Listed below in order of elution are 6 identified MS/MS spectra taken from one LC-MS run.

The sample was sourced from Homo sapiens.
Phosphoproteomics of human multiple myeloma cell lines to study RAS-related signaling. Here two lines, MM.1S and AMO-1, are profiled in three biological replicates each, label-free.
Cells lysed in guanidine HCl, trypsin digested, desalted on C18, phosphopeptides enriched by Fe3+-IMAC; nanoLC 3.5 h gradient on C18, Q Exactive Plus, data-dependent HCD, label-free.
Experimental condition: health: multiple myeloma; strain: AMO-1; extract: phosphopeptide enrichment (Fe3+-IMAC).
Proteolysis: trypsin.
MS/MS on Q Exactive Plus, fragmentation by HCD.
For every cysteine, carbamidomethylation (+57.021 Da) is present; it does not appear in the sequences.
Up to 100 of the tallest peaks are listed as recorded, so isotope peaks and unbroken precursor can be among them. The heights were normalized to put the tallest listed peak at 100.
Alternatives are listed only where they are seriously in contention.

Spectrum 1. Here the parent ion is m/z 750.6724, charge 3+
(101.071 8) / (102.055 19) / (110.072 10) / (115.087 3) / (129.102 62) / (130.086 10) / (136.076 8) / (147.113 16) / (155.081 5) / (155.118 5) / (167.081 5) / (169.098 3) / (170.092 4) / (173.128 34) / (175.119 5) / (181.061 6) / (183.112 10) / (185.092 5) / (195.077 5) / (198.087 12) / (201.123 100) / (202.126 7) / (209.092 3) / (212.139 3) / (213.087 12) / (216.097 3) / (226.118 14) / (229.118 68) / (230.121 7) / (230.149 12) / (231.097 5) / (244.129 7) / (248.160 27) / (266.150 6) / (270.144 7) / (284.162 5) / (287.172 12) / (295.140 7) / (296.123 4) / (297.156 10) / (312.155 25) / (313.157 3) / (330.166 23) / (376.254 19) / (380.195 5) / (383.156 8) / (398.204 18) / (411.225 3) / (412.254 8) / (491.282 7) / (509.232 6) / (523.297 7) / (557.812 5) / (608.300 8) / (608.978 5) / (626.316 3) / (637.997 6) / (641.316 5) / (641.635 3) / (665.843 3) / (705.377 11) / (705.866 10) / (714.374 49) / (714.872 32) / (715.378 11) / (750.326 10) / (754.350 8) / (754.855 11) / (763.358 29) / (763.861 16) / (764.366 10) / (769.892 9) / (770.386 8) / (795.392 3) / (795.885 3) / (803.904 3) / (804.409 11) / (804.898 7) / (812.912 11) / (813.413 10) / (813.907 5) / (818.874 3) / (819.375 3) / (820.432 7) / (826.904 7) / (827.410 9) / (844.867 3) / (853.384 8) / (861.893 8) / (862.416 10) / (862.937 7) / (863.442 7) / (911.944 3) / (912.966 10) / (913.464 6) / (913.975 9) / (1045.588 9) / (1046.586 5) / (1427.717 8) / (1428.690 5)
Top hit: VETVS(ph)QPSES(ph)PKDTIDKTK picked at isotope +1
Chance of being right: 0.95
Competing matches: none
Share of listed intensity explained: 61% | Bonds covered: 9 of 18 | From protein: Protein SCAF11 (SCAF11, Q99590) | Observed mass: 2248.995 Da (M+1 peak)
What each peak is: y(1) = 147.113, y(2) = 248.160, y(3) = 376.254, y(4) = 491.282, y(7) = 820.432, y(9) = 1045.588, y(9)++ = 523.297, y(13)++ = 763.358, b(2) = 229.118, b(3) = 330.166, y(1)-H2O = 129.102, y(1)-NH3 = 130.086, y(2)-H2O = 230.149, y(10)-H3PO4++ = 557.812, y(12)-H3PO4++ = 665.843, y(13)-H3PO4++ = 714.374, y(13)-H2O++ = 754.350, y(14)-NH3++ = 818.874, y(15)-H3PO4++ = 861.893, b(3)-H2O = 312.155, b(4)-H2O = 411.225, b(6)-H3PO4 = 626.316, a(2) = 201.123, int(PS-H2O) = 167.081, int(PS) = 185.092, int(ET-H2O) = 213.087, int(QP) = 226.118, int(ET) = 231.097, int(KD) = 244.129, immonium Q = 101.071, immonium E = 102.055, a(2) isotope = 202.126, b(2) isotope = 230.121, b(3)-H2O isotope = 313.157, y(13)-H3PO4++ isotope = 714.872, y(13)-H3PO4++ 2nd isotope = 715.378, y(13)-H2O++ isotope = 754.855, y(13)++ isotope = 763.861, y(13)++ 2nd isotope = 764.366, y(14)-NH3++ isotope = 819.375, y(9) isotope = 1046.586

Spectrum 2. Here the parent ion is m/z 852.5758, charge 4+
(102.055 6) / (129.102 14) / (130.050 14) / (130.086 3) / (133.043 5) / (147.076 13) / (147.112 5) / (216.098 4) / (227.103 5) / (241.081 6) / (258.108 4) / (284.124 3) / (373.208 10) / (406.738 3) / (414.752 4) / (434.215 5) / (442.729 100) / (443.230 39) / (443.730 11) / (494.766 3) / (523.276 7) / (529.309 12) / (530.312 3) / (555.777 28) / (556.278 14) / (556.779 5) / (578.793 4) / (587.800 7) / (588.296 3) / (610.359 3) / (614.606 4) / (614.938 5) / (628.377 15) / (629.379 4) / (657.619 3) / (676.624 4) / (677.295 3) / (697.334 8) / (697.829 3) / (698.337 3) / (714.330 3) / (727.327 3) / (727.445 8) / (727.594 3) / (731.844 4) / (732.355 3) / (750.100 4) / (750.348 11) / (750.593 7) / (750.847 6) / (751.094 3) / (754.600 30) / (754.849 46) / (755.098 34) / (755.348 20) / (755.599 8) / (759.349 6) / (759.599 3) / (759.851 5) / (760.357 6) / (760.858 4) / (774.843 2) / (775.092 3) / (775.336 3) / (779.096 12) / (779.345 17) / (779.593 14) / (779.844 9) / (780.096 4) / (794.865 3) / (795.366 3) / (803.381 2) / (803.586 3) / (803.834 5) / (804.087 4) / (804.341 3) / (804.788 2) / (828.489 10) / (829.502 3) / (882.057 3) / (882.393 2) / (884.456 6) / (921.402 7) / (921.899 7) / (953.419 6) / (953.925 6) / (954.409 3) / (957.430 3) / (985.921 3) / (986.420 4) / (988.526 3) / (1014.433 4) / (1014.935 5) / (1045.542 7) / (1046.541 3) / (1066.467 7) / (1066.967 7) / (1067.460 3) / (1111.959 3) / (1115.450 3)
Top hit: RKRPACDPEPGES(ph)GS(ph)S(ph)S(ph)DEGCTVVRPEK
Chance of being right: 0.95
Competing matches: none
Share of listed intensity explained: 44% | Bonds covered: 12 of 27 | From protein: E3 ubiquitin-protein ligase RNF113A (RNF113A, O15541) | Observed mass: 3406.274 Da
What each peak is: y(1) = 147.112, y(3) = 373.208, y(4) = 529.309, y(5) = 628.377, y(6) = 727.445, y(7) = 828.489, y(7)++ = 414.752, y(8) = 988.526, y(8)++ = 494.766, y(9) = 1045.542, y(9)++ = 523.276, y(10)++ = 587.800, b(7) = 884.456, b(7)++ = 442.729, b(9)++ = 555.777, b(12)++ = 697.334, y(1)-H2O = 129.102, y(1)-NH3 = 130.086, y(10)-H2O++ = 578.793, b(7)-NH3++ = 434.215, b(13)-H3PO4++ = 731.844, int(EPG) = 284.124, immonium E = 102.055, immonium C(cam) = 133.043, b(7)++ isotope = 443.230, b(7)++ 2nd isotope = 443.730, y(4) isotope = 530.312, b(9)++ isotope = 556.278, b(9)++ 2nd isotope = 556.779, y(10)++ isotope = 588.296, y(5) isotope = 629.379, y(9) isotope = 1046.541

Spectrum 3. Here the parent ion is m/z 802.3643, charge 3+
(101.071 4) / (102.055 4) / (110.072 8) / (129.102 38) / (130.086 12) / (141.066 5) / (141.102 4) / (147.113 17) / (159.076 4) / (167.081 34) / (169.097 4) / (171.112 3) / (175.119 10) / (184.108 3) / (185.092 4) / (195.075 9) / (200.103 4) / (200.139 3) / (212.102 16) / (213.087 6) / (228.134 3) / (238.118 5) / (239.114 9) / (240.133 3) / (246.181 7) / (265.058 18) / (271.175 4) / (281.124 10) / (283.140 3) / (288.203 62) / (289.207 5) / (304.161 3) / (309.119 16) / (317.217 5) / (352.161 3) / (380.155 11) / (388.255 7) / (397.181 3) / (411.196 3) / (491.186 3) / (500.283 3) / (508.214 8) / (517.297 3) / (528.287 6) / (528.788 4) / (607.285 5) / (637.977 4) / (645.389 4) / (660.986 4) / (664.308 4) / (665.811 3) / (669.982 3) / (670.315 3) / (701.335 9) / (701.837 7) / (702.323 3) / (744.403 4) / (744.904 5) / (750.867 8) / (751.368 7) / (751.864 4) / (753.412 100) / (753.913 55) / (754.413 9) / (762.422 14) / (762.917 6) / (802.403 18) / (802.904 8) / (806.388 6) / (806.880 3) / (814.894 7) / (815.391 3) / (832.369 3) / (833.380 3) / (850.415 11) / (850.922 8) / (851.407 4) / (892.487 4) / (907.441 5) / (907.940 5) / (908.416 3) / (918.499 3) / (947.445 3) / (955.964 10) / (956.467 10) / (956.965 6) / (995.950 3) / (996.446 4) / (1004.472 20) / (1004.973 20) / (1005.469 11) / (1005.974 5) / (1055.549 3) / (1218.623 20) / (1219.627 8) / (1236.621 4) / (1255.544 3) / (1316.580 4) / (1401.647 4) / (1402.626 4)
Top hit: ASAPS(ph)PNAQVACDHCLKEAAVK picked at isotope +1
Chance of being right: 0.85
Competing matches: AS(ph)APSPNAQVACDHCLKEAAVK picked at isotope +1 [0.10]
The doubt is over which residue is modified.
Share of listed intensity explained: 30% | Bonds covered: 16 of 21 | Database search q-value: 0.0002 | From protein: E3 ubiquitin/ISG15 ligase TRIM25 (TRIM25, Q14258) | Observed mass: 2404.071 Da (M+1 peak)
What each peak is for the leading candidate: y(1) = 147.113, y(2) = 246.181, y(3) = 317.217, y(4) = 388.255, y(5) = 517.297, y(6) = 645.389, y(8) = 918.499, y(9)++ = 528.287, y(11)++ = 665.811, y(12) = 1401.647, y(12)++ = 701.335, y(13)++ = 750.867, y(14)++ = 814.894, y(15)++ = 850.415, y(16)++ = 907.441, y(17)++ = 955.964, b(2) = 159.076, y(1)-H2O = 129.102, y(1)-NH3 = 130.086, y(17)-NH3++ = 947.445, b(2)-H2O = 141.066, b(3)-H2O = 212.102, b(7)-H3PO4 = 607.285, b(9)-H3PO4 = 806.388, int(PNA) = 283.140, int(PNAQ) = 411.196, immonium Q = 101.071, immonium E = 102.055, immonium H = 110.072, y(9)++ isotope = 528.788, y(12)++ isotope = 701.837, y(13)++ isotope = 751.368, y(13)++ 2nd isotope = 751.864, y(14)++ isotope = 815.391, y(15)++ isotope = 850.922, y(16)++ isotope = 907.940, y(17)++ isotope = 956.467, y(17)++ 2nd isotope = 956.965

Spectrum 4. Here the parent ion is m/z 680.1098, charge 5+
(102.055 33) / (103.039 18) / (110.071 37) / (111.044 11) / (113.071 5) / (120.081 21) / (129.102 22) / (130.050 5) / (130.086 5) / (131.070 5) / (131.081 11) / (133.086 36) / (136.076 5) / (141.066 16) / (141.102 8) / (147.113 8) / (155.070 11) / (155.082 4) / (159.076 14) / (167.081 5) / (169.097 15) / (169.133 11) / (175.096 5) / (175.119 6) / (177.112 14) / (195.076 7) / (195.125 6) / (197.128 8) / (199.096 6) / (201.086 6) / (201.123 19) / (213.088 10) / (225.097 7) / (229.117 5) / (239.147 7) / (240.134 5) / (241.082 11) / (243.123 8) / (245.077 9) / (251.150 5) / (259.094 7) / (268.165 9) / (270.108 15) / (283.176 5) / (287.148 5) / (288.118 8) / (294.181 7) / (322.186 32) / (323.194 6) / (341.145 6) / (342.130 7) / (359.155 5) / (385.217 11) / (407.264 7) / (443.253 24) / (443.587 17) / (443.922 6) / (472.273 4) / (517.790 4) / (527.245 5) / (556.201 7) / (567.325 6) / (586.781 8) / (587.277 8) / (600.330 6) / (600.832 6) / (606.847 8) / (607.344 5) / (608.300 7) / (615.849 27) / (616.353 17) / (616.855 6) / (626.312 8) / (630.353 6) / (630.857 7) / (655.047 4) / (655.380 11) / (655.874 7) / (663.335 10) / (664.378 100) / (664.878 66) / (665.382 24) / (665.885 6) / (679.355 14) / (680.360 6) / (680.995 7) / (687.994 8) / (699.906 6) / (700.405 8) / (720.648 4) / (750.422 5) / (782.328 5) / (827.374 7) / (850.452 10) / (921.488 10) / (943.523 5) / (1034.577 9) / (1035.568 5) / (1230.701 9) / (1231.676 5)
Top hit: GTEAPAVVT(ph)EEEDDDEETAPPVIAPRPDHTK picked at isotope +1
Chance of being right: 0.95
Competing matches: none
Share of listed intensity explained: 63% | Bonds covered: 15 of 30 | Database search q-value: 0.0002 | From protein: Serine/threonine-protein kinase PAK 2 (PAK2, Q13177) | Observed mass: 3395.513 Da (M+1 peak)
What each peak is: y(1) = 147.113, y(3) = 385.217, y(7) = 850.452, y(8) = 921.488, y(9) = 1034.577, y(9)++ = 517.790, y(10)++ = 567.325, y(11) = 1230.701, y(11)++ = 615.849, y(12)++ = 664.378, y(12)+++ = 443.253, y(14)++ = 750.422, y(18)+++ = 663.335, b(2) = 159.076, b(3) = 288.118, b(4) = 359.155, b(6) = 527.245, b(7) = 626.312, y(1)-H2O = 129.102, y(1)-NH3 = 130.086, y(11)-H2O++ = 606.847, y(12)-H2O++ = 655.380, b(2)-H2O = 141.066, b(3)-H2O = 270.108, b(4)-H2O = 341.145, b(7)-H2O = 608.300, a(2) = 131.081, int(AP-CO) = 141.102, int(AP) = 169.097, int(PV-CO) = 169.133, int(PV) = 197.128, int(EA) = 201.086, int(PD) = 213.088, int(APA) = 240.134, int(EE-H2O) = 241.082, int(ED) = 245.077, int(EE) = 259.094, int(PAV) = 268.165, int(PPV) = 294.181, int(PPVI) = 407.264, immonium E = 102.055, immonium H = 110.071, y(12)+++ isotope = 443.587, y(12)+++ 2nd isotope = 443.922, y(11)-H2O++ isotope = 607.344, y(11)++ isotope = 616.353, y(11)++ 2nd isotope = 616.855, y(12)++ isotope = 664.878, y(12)++ 2nd isotope = 665.382, y(12)++ 3rd isotope = 665.885

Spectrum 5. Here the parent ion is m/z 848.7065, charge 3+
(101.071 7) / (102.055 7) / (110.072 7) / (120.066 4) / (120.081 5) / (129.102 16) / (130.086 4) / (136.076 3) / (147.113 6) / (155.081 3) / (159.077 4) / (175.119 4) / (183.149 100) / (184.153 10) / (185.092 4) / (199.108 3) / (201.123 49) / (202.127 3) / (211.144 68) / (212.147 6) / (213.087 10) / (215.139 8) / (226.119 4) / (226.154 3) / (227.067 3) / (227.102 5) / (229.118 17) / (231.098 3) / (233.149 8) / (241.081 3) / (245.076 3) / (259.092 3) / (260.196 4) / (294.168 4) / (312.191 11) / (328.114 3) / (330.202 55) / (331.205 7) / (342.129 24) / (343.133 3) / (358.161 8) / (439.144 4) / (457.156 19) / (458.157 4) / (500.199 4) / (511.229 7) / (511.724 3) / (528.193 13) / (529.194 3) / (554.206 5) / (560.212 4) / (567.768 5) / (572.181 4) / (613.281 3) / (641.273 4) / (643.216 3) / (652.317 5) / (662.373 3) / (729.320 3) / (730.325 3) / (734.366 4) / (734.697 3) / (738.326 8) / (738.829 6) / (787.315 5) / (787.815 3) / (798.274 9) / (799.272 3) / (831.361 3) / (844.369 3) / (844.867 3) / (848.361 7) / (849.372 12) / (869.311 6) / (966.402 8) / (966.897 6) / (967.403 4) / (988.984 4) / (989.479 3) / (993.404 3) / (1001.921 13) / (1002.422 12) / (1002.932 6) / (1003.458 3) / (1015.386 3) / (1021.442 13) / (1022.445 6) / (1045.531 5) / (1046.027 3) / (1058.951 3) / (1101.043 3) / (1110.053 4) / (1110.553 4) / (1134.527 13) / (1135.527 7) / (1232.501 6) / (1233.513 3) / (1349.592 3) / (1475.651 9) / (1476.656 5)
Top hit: HRATGEGGAS(ph)DLPEDPDEDAIPIT picked at isotope +1
Chance of being right: 0.99
Competing matches: none
Share of listed intensity explained: 42% | Bonds covered: 9 of 23 | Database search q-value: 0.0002 | From protein: E3 ubiquitin-protein ligase RNF113A (RNF113A, O15541) | Observed mass: 2543.098 Da (M+1 peak)
What each peak is: y(1) = 120.066, y(2) = 233.149, y(3) = 330.202, b(2) = 294.168, b(6) = 652.317, b(11)++ = 560.212, b(12) = 1232.501, b(15)++ = 787.315, b(19)++ = 1015.386, y(1)-H2O = 102.055, y(2)-H2O = 215.139, y(3)-H2O = 312.191, b(11)-H3PO4 = 1021.442, b(11)-H3PO4++ = 511.229, b(12)-H3PO4 = 1134.527, b(12)-H3PO4++ = 567.768, b(15)-H3PO4 = 1475.651, b(15)-H3PO4++ = 738.326, b(17)-H3PO4++ = 844.369, b(19)-H3PO4++ = 966.402, b(20)-H3PO4++ = 1001.921, int(DPD) = 328.114, int(PED) = 342.129, int(EDPD) = 457.156, int(PDEDA) = 528.193, int(PEDPD) = 554.206, int(PDEDAI) = 641.273, immonium H = 110.072, y(3) isotope = 331.205, int(PED) isotope = 343.133, int(EDPD) isotope = 458.157, int(PDEDA) isotope = 529.194, b(15)-H3PO4++ isotope = 738.829, b(15)++ isotope = 787.815, b(17)-H3PO4++ isotope = 844.867, b(19)-H3PO4++ isotope = 966.897, b(19)-H3PO4++ 2nd isotope = 967.403, b(20)-H3PO4++ isotope = 1002.422, b(20)-H3PO4++ 2nd isotope = 1002.932, b(11)-H3PO4 isotope = 1022.445, b(12)-H3PO4 isotope = 1135.527, b(12) isotope = 1233.513, b(15)-H3PO4 isotope = 1476.656

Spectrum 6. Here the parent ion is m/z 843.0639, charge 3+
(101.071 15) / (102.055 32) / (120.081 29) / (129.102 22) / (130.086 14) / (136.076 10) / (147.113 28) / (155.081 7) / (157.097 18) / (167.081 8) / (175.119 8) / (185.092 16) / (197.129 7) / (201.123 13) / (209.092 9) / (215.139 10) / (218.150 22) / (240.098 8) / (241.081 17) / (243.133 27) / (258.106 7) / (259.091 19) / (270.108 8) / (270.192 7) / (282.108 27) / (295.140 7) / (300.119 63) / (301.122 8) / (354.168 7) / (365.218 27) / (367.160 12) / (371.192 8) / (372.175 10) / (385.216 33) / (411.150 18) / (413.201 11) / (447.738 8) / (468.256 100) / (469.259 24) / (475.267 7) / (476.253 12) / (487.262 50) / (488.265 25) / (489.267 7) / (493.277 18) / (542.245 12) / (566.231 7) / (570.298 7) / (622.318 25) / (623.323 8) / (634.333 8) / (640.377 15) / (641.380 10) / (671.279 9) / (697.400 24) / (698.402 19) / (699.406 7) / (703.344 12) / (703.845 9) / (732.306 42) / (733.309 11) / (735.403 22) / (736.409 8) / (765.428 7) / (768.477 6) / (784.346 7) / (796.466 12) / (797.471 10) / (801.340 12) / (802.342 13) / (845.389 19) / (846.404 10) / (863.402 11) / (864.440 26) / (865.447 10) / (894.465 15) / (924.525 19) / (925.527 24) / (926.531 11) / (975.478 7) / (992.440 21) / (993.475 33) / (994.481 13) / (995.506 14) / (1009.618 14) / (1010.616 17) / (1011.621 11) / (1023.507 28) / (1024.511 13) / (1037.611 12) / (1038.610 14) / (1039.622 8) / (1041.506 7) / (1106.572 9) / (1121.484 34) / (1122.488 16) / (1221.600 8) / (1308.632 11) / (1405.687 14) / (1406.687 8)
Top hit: RIDT(ph)PSLEEPSDLEELEQFAK picked at isotope +1
Chance of being right: 0.99
Competing matches: none
Share of listed intensity explained: 67% | Bonds covered: 16 of 20 | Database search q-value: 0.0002 | From protein: POU domain, class 2, transcription factor 1 (POU2F1, P14859) | Observed mass: 2526.170 Da (M+1 peak)
What each peak is: y(1) = 147.113, y(2) = 218.150, y(3) = 365.218, y(4) = 493.277, y(5) = 622.318, y(6) = 735.403, y(7) = 864.440, y(9) = 1106.572, y(10) = 1221.600, y(11) = 1308.632, y(12) = 1405.687, y(12)++ = 703.344, b(2) = 270.192, b(3) = 385.216, b(4) = 566.231, b(7) = 863.402, b(8) = 992.440, b(9) = 1121.484, y(1)-H2O = 129.102, y(1)-NH3 = 130.086, y(2)-NH3 = 201.123, y(4)-H2O = 475.267, y(4)-NH3 = 476.253, y(8)-H2O = 975.478, b(4)-H3PO4 = 468.256, b(6)-H2O = 732.306, b(7)-H3PO4 = 765.428, b(7)-H2O = 845.389, b(8)-H3PO4 = 894.465, b(8)-H3PO4++ = 447.738, b(9)-H3PO4 = 1023.507, int(PS-CO) = 157.097, int(PS-H2O) = 167.081, int(PS) = 185.092, int(LE-CO) = 215.139, int(EQ-H2O) = 240.098, int(EE-H2O) = 241.081, int(LE) = 243.133, int(EQ) = 258.106, int(EE) = 259.091, int(PSD-H2O) = 282.108, int(PSD) = 300.119, int(LEE-H2O) = 354.168, int(LEQ) = 371.192, int(LEE) = 372.175, int(PSDL) = 413.201, int(PSDLE) = 542.245, immonium Q = 101.071, immonium E = 102.055, immonium F = 120.081, int(PSD) isotope = 301.122, b(4)-H3PO4 isotope = 469.259, y(5) isotope = 623.323, y(12)++ isotope = 703.845, b(6)-H2O isotope = 733.309, y(6) isotope = 736.409, y(7) isotope = 865.447, b(9)-H3PO4 isotope = 1024.511, b(9) isotope = 1122.488, y(12) isotope = 1406.687